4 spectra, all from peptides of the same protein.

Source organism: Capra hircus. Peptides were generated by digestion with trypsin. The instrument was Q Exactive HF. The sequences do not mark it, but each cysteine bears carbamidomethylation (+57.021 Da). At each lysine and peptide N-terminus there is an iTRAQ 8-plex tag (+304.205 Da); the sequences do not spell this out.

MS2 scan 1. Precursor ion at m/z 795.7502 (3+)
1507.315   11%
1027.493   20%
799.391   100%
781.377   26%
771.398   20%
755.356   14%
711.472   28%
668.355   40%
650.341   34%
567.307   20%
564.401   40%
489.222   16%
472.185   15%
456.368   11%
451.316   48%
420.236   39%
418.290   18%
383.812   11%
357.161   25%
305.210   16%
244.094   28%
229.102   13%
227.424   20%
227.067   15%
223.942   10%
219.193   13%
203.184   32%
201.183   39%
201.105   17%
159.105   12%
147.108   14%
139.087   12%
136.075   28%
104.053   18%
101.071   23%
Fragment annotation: y1 +K (451.316) | y2 +I (564.401) | y3 +F (711.472) | b1 +D (420.236) | b2 +F (567.307) | b3 +T (668.355) | b4 +M (799.391) | b6 +PM (1027.493) | b3-H2O (650.341) | b4-H2O (781.377) | a4 (771.398) | internal MP-CO (201.105) | internal MP (229.102) | internal QD (244.094) | internal PMQ (357.161) | internal PMQD (472.185) | imm(Q) (101.071) | imm(M) (104.053) | imm(Y) (136.075) | whole tag (305.210)
Suggested sequence: DFTMPMQDQLYFIK, 0.99

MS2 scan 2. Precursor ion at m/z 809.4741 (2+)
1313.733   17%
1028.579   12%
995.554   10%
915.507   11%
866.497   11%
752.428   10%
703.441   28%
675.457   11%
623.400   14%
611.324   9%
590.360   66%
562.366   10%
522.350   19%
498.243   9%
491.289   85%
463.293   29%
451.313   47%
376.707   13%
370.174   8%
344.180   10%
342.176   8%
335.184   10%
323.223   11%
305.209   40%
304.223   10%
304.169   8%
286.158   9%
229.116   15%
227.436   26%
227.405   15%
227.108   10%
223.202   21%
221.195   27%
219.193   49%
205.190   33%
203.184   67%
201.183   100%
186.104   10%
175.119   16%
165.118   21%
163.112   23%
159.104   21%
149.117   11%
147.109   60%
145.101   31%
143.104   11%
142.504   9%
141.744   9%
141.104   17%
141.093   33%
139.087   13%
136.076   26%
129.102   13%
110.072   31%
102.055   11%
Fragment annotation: y1 +K (451.313) | y2 +A (522.350) | y3 +T (623.400) | y5 +YE (915.507) | y6 +L (1028.579) | b1 +W (491.289) | b2 +V (590.360) | b3 +L (703.441) | b4 +Y (866.497) | b5 +E (995.554) | a1 (463.293) | a2 (562.366) | a3 (675.457) | imm(E) (102.055) | imm(Y) (136.076) | whole tag (305.209)
Suggested sequence: WVLYETAK, 0.99

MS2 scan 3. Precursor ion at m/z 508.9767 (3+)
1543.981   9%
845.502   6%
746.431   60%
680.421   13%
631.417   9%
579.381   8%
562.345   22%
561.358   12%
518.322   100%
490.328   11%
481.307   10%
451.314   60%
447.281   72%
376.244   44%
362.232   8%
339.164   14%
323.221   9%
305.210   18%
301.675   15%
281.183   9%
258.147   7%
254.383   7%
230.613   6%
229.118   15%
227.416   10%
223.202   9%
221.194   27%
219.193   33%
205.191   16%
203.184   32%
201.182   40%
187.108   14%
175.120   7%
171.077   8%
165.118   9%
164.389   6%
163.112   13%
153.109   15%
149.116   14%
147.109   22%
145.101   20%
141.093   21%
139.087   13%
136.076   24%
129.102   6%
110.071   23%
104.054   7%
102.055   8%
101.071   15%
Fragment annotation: y1 +K (451.314) | y2 +Q (579.381) | y3 +T (680.421) | b1 +A (376.244) | b2 +A (447.281) | b3 +A (518.322) | b4 +I (631.417) | b5 +D (746.431) | b6 +V (845.502) | y2-NH3 (562.345) | a3 (490.328) | internal ID (229.118) | imm(Q) (101.071) | whole tag (305.210)
Suggested sequence: AAAIDVTQK, 0.99

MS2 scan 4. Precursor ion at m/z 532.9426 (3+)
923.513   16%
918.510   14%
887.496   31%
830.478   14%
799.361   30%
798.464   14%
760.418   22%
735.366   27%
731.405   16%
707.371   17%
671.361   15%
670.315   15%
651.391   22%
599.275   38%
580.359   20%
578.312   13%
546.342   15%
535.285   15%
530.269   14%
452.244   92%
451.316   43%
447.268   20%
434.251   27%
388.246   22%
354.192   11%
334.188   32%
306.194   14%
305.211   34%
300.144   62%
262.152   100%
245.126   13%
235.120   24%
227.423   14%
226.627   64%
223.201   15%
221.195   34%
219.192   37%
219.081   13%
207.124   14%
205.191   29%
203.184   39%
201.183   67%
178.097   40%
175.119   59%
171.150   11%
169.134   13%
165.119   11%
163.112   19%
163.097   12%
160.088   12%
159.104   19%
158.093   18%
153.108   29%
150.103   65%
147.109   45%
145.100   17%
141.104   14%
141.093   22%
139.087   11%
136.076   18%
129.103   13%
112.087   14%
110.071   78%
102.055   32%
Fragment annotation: y1 +K (451.316) | y2 +E (580.359) | y3 +A (651.391) | y4 +F (798.464) | b1 +M(+15.99) (452.244) | b2 +M(+15.99) (599.275) | b3 +A (670.315) | b4 +E (799.361) | b2-CH4SO (535.285) | imm(E) (102.055) | whole tag (305.211)
Suggested sequence: M(+15.99)M(+15.99)AEFAEK, 0.99

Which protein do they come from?
Apolipoprotein F (LOC102189464, A0A452DNE9).

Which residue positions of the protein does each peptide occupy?
WVLYETAK (159-166), MMAEFAEK (167-174), AAAIDVTQK (186-194), DFTMPMQDQLYFIK (218-231).

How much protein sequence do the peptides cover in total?
Of the 254 residues in the protein, the peptides cover 39, or 15%.